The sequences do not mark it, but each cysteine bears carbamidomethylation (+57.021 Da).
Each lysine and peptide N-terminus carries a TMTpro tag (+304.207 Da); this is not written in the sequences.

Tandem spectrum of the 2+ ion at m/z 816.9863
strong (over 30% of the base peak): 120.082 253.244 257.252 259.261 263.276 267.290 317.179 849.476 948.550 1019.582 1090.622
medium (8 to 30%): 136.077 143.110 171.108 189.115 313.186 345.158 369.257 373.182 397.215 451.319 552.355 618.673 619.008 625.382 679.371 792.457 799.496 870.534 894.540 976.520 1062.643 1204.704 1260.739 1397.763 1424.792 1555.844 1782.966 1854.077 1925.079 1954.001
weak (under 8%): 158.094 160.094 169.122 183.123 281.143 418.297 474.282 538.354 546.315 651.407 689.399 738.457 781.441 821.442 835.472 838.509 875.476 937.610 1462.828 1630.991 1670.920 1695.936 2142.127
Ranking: {"STWLGVAALGLAAV": 0.99}
Elemental formula: C70[13C]7H126N16[15N]2O20 | Intensity explained: 27% | Backbone bonds with an ion: 7 of 13 | Cleavage: one end was not made by the enzyme | Residues whose order the peaks leave open: S1-W3, L9-G10, L11-V14
Ion assignments:
ion	m/z
AALG internal	313.186
b3	679.371
b4	792.457
b5	849.476
b6	948.550
b7	1019.582
b8	1090.622
b10	1260.739

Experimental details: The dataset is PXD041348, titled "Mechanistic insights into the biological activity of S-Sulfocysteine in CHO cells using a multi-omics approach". This one is from Cricetulus griseus. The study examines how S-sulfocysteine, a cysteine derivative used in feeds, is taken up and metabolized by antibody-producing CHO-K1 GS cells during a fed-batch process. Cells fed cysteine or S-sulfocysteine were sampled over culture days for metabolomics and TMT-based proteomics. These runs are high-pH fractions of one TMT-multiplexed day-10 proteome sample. Sample conditions: run type: fraction series; strain: CHO-K1 GS; material: cells; extract: tryptic peptides, high pH reversed-phase fraction; fraction: fraction 4. Protease for the digest: trypsin. Acquisition was done on timsTOF Pro.